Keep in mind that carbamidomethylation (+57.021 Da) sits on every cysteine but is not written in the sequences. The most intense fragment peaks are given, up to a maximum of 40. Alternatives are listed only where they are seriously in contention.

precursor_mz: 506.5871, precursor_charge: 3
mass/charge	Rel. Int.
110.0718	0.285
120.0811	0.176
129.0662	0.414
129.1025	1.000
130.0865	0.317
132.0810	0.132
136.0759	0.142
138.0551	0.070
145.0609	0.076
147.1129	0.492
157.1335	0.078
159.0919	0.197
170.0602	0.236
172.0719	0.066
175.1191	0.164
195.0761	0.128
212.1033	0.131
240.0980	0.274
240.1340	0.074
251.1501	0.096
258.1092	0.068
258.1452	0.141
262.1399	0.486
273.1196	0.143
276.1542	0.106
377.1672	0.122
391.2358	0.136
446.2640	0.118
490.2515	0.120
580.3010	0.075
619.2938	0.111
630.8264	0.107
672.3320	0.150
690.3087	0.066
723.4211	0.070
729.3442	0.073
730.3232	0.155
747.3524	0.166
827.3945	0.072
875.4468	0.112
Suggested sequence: EQTGNLKQELDDK, secure, 99%
Modified residues: none
Molecular formula: C62H104N18O26
Bonds covered: 9 of 12
Protein: ATP-dependent RNA helicase DDX24 (DDX24, Q9GZR7)
Protein's organism: Homo sapiens
Observed mass: 1516.739 Da
Order not shown by the fragments: E1-Q2, G4-L6
Peak labels: y1 = 147.11; y2 = 262.14; y3 = 377.17; y4 = 490.25; y5 = 619.29; y6 = 747.35; y7 = 875.45; y10^2 = 580.30; y11^2 = 630.83; b2 = 258.11; y1-H2O = 129.10; y1-NH3 = 130.09; y6-H2O = 729.34; y6-NH3 = 730.32; b2-H2O = 240.10; int TGN = 273.12

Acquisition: The sample material stems from Homo sapiens. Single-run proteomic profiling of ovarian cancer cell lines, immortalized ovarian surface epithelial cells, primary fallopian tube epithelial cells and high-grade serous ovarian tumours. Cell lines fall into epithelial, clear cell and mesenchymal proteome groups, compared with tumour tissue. Recorded for this sample: material: cell line; strain: OVCAR5. Peptides were produced with trypsin as the protease. Peptide fragmentation: HCD.